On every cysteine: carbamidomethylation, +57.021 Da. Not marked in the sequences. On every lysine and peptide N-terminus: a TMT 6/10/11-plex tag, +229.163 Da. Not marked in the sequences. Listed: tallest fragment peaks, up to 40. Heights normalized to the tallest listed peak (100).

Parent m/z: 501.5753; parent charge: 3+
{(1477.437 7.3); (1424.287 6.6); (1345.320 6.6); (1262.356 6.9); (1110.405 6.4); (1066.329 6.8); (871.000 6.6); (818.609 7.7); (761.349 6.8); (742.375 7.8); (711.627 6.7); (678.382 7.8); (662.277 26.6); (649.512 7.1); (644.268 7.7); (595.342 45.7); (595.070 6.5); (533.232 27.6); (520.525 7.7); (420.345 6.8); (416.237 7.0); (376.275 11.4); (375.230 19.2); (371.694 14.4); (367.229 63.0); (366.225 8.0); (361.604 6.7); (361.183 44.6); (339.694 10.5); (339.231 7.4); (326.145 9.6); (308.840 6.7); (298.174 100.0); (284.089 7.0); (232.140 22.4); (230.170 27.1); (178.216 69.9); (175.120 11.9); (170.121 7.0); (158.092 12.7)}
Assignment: HIDM[Oxidation]VEGDEGR - 99%
PTMs: oxidation on M4; Formula: C58[13C]4H100N17[15N]O23S; Precursor mass error: +0.4 ppm; Matched intensity: 63%; Bonds covered: 8 of 10; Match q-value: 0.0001; Organism: Mus musculus
Fragment ions:
  175.120 y1
  232.140 y2
  361.183 y3
  533.232 y5
  662.277 y6
  761.349 y7
  367.229 b1
  595.342 b3
  298.174 b3++
  742.375 b4
  371.694 b4++
  158.092 y1-NH3
  644.268 y6-H2O
  678.382 b4-CH4SO
  339.231 a1
  230.170 whole tag

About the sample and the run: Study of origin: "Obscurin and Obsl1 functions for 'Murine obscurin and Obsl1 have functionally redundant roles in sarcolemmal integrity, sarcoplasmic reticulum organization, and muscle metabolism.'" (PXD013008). Organism(s): Mus musculus. The protease used was trypsin. MS2 spectra: HCD, acquired on LTQ Orbitrap Elite.